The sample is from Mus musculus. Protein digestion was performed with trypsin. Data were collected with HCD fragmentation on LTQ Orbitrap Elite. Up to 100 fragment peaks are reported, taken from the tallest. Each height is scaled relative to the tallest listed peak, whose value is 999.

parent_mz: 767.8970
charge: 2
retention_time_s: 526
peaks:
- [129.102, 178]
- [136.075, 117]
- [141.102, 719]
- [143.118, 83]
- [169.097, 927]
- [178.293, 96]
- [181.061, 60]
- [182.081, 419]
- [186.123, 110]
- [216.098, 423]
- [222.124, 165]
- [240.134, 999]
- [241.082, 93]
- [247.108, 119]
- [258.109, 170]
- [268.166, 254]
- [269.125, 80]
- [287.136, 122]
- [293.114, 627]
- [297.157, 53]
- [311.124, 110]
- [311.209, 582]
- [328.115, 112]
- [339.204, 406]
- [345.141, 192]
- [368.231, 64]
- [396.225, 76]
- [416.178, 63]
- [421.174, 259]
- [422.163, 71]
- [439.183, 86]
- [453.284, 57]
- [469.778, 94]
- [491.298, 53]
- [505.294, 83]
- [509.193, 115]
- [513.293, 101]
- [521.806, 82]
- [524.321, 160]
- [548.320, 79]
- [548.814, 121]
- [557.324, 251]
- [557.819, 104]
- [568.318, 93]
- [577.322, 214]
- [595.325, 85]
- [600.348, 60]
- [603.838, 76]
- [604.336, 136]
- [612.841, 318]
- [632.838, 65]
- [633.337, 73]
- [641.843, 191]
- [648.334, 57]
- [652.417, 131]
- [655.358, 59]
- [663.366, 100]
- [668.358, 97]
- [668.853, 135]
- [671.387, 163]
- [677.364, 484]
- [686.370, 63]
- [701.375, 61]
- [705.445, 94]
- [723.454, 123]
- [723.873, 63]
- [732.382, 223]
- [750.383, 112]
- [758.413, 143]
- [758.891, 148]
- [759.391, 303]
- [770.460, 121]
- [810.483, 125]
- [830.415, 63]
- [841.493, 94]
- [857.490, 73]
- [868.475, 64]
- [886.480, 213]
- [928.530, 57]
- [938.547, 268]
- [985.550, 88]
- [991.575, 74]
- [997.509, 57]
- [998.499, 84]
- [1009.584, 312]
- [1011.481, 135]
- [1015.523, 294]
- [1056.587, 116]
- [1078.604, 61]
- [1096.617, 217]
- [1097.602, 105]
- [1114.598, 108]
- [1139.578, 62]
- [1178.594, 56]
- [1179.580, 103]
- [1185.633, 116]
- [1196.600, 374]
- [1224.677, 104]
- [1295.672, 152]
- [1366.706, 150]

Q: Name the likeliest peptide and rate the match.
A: APAVGKKASQASQEY
Assignment confidence: very strong
Alternative assignments: none in contention

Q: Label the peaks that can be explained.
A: 182.081: y(1)+, 311.124: y(2)+, 439.183: y(3)+, 1011.481: y(9)+, 1139.578: y(10)+, 1196.600: y(11)+, 1295.672: y(12)+, 648.334: y(12)++, 1366.706: y(13)+, 732.382: y(14)++, 169.097: b(2)+, 240.134: b(3)+, 339.204: b(4)+, 396.225: b(5)+, 524.321: b(6)+, 652.417: b(7)+, 723.454: b(8)+, 810.483: b(9)+, 938.547: b(10)+, 469.778: b(10)++, 1009.584: b(11)+, 505.294: b(11)++, 1096.617: b(12)+, 548.814: b(12)++, 1224.677: b(13)+, 612.841: b(13)++, 677.364: b(14)++, 293.114: y(2)-H2O+, 421.174: y(3)-H2O+, 422.163: y(3)-NH3+, 509.193: y(4)-NH3+, 1178.594: y(11)-H2O+, 1179.580: y(11)-NH3+, 723.873: y(14)-NH3++, 222.124: b(3)-H2O+, 705.445: b(8)-H2O+, 991.575: b(11)-H2O+, 1078.604: b(12)-H2O+, 603.838: b(13)-H2O++, 604.336: b(13)-NH3++, 668.358: b(14)-H2O++, 668.853: b(14)-NH3++, 141.102: a(2)+, 311.209: a(4)+, 368.231: a(5)+, 758.891: parent-H2O++, 759.391: parent-NH3++, 186.123: internal GK, 216.098: internal SQ, 258.109: internal QE, 268.166: internal PAV, 269.125: internal ASQ-H2O, 287.136: internal ASQ, 345.141: internal SQE, 416.178: internal ASQE, 453.284: internal PAVGK, 136.075: imm. Y

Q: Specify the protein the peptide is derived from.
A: Histone H2AX (H2ax, P27661), residues 129 to 143.

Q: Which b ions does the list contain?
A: b2, b3, b4, b5, b6, b7, b8, b9, b10, b11, b12, b13 and b14.